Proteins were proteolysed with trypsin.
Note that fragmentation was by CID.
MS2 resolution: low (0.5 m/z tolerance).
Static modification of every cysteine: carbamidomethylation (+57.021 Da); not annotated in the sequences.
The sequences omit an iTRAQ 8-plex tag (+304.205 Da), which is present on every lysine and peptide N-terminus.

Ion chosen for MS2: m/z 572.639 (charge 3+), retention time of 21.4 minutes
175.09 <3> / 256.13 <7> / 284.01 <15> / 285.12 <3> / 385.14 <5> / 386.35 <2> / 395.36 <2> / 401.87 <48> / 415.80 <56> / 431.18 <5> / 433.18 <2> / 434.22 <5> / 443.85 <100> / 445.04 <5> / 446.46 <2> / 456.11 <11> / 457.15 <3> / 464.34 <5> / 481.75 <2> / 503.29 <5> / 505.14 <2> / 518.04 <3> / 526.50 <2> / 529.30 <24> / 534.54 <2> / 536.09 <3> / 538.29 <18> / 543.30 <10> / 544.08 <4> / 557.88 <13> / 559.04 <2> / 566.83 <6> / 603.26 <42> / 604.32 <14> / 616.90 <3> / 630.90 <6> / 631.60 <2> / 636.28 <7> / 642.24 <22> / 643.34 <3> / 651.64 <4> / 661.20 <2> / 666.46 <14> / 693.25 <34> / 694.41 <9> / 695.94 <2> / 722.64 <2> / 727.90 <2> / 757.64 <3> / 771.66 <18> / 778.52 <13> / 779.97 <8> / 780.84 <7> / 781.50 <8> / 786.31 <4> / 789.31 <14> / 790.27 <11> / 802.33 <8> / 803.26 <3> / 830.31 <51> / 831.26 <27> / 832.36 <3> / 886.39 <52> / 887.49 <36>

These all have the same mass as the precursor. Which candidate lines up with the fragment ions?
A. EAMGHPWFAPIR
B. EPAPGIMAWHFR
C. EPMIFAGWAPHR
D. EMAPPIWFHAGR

Select A (EAMGHPWFAPIR). b and y ions matched: 19 for A, 5 for B, 5 for C and 8 for D.

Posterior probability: 0.99
Annotation:
y_1: 175.09
y_3: 385.14
y_6^2: 395.36
b_5^2: 415.80
b_1: 434.22
y_7^2: 443.85
y_4: 456.11
y_4 iso1: 457.15
b_6^2: 464.34
b_2: 505.14
y_5: 603.26
y_5 iso1: 604.32
b_8^2: 630.90
b_3: 636.28
y_11^2: 642.24
b_9^2: 666.46
b_4: 693.25
b_4 iso1: 694.41
b_11^2: 771.66
y_6: 789.31
a_5: 802.33
b_5: 830.31
b_5 iso1: 831.26
y_7: 886.39
y_7 iso1: 887.49